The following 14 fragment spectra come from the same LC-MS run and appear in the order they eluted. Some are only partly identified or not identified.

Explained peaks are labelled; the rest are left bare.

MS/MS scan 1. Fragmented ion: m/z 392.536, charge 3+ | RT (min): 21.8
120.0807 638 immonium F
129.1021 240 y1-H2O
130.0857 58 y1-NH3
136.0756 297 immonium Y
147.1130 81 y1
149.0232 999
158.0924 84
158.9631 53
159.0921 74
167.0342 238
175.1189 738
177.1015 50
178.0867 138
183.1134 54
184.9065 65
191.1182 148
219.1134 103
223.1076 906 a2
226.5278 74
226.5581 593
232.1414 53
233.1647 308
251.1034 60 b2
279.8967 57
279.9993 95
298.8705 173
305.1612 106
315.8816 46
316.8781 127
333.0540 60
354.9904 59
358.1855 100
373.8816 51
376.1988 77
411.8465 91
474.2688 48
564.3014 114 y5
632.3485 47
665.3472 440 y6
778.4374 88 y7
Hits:
  SYFITSSKDK [85%]

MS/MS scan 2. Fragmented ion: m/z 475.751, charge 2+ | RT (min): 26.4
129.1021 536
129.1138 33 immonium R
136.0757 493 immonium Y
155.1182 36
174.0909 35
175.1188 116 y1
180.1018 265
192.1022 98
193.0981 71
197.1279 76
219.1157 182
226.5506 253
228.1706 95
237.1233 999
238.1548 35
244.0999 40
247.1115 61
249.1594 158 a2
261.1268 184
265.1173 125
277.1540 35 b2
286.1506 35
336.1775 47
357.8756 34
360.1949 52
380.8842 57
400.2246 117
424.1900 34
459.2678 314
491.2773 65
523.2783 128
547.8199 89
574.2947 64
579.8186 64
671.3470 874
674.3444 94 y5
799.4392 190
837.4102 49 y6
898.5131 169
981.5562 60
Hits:
  LYEEQLR [20%]
  LYQEEIR [5%]
More than one peptide fits the precursor and some of the fragments.
Probable co-eluting peptide: TYIM(+15.99)VKPDGVQR [z=3] - b2 265.1173, y4 459.2678, y5 574.2947, y6 671.3470, y7 799.4392, y8 898.5131

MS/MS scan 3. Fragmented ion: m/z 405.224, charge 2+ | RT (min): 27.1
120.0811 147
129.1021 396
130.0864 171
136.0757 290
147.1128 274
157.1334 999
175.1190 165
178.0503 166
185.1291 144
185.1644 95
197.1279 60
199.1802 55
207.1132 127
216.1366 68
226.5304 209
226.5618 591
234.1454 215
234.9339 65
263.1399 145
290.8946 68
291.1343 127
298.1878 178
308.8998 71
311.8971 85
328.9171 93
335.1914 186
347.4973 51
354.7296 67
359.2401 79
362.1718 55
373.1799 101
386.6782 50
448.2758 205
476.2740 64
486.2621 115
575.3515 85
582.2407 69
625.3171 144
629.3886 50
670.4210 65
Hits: no reliable match

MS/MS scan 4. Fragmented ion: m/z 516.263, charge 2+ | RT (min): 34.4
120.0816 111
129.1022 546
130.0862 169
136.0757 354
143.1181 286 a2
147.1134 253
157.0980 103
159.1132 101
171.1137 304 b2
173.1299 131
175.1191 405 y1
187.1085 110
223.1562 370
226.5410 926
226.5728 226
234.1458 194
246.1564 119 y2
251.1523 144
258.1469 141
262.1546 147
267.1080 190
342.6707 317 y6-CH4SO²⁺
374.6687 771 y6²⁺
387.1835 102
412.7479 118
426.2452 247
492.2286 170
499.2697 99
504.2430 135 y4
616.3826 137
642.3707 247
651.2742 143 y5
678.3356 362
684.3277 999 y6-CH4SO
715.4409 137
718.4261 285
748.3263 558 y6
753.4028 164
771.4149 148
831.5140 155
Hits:
  GLIPM(+15.99)EEAR [95%]

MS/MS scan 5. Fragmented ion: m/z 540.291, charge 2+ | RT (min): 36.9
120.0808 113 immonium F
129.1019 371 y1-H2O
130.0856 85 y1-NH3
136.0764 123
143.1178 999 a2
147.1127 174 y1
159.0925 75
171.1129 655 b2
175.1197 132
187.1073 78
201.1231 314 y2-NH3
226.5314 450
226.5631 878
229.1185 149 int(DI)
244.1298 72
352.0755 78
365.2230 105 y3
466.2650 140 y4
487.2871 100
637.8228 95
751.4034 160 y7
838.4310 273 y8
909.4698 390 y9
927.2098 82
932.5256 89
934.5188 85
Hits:
  AVASGDITFAK [95%]

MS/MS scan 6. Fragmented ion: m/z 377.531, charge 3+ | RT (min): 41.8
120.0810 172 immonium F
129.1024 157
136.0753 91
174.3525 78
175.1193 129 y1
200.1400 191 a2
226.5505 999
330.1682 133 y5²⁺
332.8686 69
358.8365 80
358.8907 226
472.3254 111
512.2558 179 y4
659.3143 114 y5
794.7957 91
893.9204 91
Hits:
  LNLMFHAER [80%]

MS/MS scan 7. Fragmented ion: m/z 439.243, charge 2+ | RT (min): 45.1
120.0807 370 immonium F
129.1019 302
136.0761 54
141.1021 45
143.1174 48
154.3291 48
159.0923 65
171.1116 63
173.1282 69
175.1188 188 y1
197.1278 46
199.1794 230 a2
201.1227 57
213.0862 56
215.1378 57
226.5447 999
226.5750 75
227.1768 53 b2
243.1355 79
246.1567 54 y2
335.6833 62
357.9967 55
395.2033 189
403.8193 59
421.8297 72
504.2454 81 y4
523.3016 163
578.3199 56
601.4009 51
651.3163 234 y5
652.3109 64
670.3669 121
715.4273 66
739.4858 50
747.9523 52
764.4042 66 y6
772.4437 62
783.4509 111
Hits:
  LLFEEAR [80%]

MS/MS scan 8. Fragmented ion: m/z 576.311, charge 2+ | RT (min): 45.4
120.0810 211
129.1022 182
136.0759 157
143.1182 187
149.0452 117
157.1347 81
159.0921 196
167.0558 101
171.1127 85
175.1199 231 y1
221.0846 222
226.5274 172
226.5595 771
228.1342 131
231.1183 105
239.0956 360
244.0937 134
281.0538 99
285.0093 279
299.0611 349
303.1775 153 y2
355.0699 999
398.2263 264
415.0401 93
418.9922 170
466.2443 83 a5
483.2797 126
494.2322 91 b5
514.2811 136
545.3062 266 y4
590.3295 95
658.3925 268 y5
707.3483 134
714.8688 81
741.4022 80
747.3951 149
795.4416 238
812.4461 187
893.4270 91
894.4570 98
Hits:
  THAPSLIEQR [40%]

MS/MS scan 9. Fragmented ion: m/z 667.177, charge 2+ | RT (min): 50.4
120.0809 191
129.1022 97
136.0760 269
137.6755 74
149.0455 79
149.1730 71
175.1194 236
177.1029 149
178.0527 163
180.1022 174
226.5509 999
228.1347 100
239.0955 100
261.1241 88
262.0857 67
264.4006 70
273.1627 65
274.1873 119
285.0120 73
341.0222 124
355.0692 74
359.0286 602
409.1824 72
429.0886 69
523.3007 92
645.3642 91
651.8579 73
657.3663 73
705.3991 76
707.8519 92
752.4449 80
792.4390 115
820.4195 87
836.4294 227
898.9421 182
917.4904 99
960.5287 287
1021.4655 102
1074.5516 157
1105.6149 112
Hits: none found

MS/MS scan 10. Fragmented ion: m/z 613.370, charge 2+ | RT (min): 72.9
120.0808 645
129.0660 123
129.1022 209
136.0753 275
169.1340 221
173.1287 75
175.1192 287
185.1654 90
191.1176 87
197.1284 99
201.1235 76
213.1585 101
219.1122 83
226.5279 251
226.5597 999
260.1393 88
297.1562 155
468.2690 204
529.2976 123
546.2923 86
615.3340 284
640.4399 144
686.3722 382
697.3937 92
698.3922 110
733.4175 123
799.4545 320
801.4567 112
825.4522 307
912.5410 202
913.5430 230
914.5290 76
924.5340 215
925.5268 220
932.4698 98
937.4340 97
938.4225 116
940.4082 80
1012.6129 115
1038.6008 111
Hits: unidentified

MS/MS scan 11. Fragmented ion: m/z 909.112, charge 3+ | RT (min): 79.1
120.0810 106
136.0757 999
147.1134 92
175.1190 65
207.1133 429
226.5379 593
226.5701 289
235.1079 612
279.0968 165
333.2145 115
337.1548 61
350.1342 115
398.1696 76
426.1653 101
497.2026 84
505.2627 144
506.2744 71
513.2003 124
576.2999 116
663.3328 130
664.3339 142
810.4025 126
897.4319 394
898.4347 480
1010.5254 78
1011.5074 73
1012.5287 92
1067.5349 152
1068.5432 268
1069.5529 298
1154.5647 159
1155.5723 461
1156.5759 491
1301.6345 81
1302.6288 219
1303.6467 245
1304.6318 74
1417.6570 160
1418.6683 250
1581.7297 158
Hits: no peptide assigned

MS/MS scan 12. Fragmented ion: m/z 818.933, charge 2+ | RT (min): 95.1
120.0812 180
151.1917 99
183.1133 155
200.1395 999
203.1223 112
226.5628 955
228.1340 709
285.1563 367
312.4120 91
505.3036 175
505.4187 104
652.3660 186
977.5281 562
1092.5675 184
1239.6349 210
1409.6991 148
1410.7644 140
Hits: unassigned

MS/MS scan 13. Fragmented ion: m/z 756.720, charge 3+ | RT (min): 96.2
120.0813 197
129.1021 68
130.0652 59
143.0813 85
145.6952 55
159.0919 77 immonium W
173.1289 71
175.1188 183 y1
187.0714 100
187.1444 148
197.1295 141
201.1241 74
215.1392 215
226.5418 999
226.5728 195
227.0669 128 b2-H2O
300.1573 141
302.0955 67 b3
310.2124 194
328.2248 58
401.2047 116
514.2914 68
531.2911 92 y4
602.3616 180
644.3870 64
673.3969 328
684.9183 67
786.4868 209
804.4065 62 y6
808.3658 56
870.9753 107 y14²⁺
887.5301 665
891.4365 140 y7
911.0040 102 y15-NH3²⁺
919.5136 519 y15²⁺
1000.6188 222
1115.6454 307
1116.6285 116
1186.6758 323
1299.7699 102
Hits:
  EDGEPPLRLWALSC(+57.02)LIQDR [90%]

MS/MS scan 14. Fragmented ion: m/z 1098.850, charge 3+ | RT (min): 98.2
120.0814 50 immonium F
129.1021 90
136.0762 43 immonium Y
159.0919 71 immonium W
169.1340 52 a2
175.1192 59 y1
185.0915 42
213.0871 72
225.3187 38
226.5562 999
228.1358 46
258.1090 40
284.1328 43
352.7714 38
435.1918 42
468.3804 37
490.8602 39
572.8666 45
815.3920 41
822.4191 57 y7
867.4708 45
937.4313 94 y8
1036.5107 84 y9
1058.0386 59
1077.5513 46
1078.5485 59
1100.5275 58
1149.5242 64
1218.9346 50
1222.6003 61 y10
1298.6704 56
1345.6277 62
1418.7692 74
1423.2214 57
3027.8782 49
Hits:
  VPDPYQWLEQNSKETEQWVDAQEAFTR [60%]

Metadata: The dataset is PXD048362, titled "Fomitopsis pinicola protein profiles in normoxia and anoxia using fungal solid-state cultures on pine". Material from Fomitopsis pinicola was analysed. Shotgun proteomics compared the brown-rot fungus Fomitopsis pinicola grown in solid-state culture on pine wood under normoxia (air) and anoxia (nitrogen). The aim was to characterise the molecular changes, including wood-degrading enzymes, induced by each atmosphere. For digestion, trypsin was used. Data were collected on Orbitrap Exploris 480.